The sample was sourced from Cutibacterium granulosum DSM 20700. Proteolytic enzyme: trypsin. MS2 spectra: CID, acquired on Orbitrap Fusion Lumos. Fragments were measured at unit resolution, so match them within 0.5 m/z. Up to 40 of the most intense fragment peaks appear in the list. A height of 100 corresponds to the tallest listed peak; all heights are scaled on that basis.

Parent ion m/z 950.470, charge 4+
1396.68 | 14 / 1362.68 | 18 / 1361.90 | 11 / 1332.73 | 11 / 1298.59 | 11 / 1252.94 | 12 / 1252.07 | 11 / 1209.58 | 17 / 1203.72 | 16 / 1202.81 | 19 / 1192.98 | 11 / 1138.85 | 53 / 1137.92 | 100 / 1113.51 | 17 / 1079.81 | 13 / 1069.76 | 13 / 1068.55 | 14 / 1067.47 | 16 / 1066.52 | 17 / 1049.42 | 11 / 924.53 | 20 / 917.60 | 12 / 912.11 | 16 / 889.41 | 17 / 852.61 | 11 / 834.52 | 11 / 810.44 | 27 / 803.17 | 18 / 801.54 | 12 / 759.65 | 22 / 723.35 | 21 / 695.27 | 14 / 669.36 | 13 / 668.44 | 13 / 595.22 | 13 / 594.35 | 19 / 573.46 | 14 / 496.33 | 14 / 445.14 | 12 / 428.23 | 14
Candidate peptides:
#1 MFWEENDLAC[+57.0215]VEPAFIQ[+0.9840]VTRPSVPEALTALHAR, probability 0.20
#2 MFWEENDLAC[+57.0215]VEPAFIQVTR[+0.9840]PSVPEALTALHAR, probability 0.10
#3 something else, probability 0.70
Measured neutral mass: 3797.851 Da
Fragment assignments for the first candidate: {"496.33": "y4", "573.46": "y16³⁺", "594.35": "b4", "668.44": "y6", "723.35": "b5", "834.52": "y8-H2O", "852.61": "y8", "1137.92": "y21²⁺", "1202.81": "y22²⁺", "1252.07": "y23²⁺", "1361.90": "y13"}